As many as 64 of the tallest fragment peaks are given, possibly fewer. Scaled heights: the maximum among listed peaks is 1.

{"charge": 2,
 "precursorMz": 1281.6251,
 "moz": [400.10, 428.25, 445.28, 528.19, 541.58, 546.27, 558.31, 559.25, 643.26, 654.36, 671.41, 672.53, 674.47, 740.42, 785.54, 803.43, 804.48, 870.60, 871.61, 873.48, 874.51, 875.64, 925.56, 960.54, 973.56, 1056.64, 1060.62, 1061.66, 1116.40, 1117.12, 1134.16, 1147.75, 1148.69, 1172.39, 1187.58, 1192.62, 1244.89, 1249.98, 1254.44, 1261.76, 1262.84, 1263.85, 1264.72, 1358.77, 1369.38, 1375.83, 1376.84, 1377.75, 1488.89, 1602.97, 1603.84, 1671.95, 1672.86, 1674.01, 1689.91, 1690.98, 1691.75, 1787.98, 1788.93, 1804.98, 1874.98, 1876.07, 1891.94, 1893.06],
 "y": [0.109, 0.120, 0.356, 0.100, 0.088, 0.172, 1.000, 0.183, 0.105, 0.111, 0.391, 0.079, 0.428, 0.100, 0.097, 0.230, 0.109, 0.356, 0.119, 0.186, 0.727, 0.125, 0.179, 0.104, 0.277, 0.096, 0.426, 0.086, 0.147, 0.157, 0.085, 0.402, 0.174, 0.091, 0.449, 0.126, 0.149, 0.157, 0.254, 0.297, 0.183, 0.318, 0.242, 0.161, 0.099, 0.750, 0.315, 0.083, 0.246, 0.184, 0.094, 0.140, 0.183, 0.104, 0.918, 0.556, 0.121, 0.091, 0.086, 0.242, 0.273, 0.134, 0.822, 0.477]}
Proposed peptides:
- [Carbamidomethyl]-C[Carbamidomethyl]LNLISDSNINNSSVAEKEEIR (0.70)
- something unlisted (0.30)
Peak labels:
428.25  b3-NH3+
445.28  b3+
546.27  y4+
558.31  b4+
559.25  b4+ 13C
654.36  b5-NH3+
671.41  b5+
672.53  b5+ 13C
674.47  y5+
740.42  b6-H2O+
785.54  y6-H2O+
803.43  y6+
804.48  y6+ 13C
873.48  b7+
874.51  y7+
875.64  y7+ 13C
960.54  b8+
973.56  y8+
1056.64  b9-H2O+
1060.62  y9+
1061.66  y9+ 13C
1147.75  y10+
1148.69  y10+ 13C
1187.58  b10+
1261.76  y11+
1262.84  y11+ 13C
1358.77  y12-NH3+
1375.83  y12+
1376.84  y12+ 13C
1488.89  y13+
1602.97  y14+
1603.84  y14+ 13C
1671.95  y15-H2O+ or b15-NH3+
1672.86  y15-NH3+
1674.01  y15-NH3+ 13C
1689.91  y15+
1690.98  y15+ 13C
1787.98  y16-NH3+
1788.93  y16-NH3+ 13C
1804.98  y16+
1874.98  y17-NH3+
1876.07  y17-NH3+ 13C
1891.94  y17+
1893.06  y17+ 13C

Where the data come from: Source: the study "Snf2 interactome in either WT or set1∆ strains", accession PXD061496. organism=Saccharomyces cerevisiae. The protein sample was treated with trypsin for digestion. Tandem mass spectra were obtained on Orbitrap Fusion. Fragments were measured at unit resolution, so match them within 0.5 m/z.